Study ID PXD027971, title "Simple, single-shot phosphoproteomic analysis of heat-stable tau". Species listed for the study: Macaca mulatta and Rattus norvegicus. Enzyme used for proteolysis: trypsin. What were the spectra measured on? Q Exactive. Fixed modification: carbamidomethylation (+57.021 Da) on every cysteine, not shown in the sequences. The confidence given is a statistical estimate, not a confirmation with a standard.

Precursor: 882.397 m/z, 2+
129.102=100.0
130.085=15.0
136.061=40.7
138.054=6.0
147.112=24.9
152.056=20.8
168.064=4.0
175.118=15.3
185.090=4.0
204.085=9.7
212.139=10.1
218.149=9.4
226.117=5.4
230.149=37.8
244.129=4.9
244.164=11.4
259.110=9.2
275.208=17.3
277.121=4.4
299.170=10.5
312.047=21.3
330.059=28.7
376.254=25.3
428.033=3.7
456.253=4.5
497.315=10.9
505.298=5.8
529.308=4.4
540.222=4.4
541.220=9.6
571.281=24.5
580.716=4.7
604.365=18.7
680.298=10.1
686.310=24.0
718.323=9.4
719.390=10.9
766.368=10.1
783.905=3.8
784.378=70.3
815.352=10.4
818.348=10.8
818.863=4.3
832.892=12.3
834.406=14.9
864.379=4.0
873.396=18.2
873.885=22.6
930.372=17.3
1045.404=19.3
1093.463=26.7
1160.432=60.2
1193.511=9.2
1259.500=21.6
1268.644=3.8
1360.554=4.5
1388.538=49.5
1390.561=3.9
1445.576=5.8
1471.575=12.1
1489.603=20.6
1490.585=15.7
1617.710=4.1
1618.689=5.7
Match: RVAEDDEDDDVETKK
Certainty: 99%
Chemical formula: C70H114N20O33
Monoisotopic mass: 1762.7857 Da
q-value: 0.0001
Observed mass: 1762.779 Da
Peak assignments: y1 at 147.11; y2 at 275.21; y3 at 376.25; y4 at 505.30; y5 at 604.37; y6 at 719.39; y10 at 1193.51; b4 at 456.25; b5 at 571.28; b6 at 686.31; b7 at 815.35; b8 at 930.37; b9 at 1045.40; b10 at 1160.43; b10²⁺ at 580.72; b11 at 1259.50; b12 at 1388.54; b13 at 1489.60; y1-H2O at 129.10; y1-NH3 at 130.09; b13-H2O at 1471.58; a12 at 1360.55; p-H2O²⁺ at 873.40; p-NH3²⁺ at 873.89; TK-H2O internal at 212.14; TK internal at 230.15